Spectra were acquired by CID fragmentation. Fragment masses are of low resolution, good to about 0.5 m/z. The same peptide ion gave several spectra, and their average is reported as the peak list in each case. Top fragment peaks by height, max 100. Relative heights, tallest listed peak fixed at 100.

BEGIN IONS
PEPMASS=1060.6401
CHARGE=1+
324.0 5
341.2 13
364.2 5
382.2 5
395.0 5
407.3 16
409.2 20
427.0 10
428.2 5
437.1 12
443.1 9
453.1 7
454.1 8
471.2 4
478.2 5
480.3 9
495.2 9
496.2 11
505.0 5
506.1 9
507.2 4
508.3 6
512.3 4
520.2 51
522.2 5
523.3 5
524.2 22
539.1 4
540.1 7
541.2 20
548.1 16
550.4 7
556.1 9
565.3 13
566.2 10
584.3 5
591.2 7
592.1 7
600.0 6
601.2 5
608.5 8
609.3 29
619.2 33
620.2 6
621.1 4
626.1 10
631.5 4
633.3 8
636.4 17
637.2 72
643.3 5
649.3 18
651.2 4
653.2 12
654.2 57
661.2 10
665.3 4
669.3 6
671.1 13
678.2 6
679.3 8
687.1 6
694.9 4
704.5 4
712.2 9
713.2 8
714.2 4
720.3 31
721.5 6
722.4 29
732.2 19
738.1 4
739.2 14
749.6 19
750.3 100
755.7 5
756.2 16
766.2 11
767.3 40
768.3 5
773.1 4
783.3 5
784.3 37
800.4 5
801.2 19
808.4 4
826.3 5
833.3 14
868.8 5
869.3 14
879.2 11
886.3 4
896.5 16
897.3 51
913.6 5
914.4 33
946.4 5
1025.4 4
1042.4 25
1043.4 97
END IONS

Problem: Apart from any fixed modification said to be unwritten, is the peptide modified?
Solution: No, there is none to report.

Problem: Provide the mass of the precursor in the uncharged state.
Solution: Computed: 1059.633 Da. Method: (m/z − 1.00728) × 1.

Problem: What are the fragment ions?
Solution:
ion	m/z
y4	520.2
y5	649.3
y6	720.3
y7	833.3
b3	341.2
b5	541.2
b6	654.2
b7	767.3
b8	914.4
b6-NH3	637.2
b7-NH3	750.3
b8-H2O	896.5
b7 isotope	768.3

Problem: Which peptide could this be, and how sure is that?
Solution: NLIAELLFK [0.99]